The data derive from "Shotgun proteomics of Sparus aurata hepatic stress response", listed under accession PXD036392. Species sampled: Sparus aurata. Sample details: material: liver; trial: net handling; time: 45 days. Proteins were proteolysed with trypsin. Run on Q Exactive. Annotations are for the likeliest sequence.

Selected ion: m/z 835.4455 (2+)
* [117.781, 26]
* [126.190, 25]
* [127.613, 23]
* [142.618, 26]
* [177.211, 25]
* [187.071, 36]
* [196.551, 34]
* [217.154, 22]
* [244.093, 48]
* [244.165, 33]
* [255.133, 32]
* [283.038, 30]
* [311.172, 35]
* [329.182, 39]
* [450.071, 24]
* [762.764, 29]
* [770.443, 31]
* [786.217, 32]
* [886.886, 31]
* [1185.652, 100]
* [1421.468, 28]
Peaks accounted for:
y(2) 244.165
y(11) 1185.652
b(2) 187.071
b(3) 244.093
Best candidate: ADGLQPDMLISLTAPK (90%)
Modified residues: none
Chemical formula: C73H124N18O24S
Theoretical neutral mass: 1668.8757 Da
Precursor mass error: +0.5 ppm
Bond coverage: 4 of 15
Species: Sparus aurata
Order not shown by the fragments: A1-D2, L4-Q5, P6-A14, P15-K16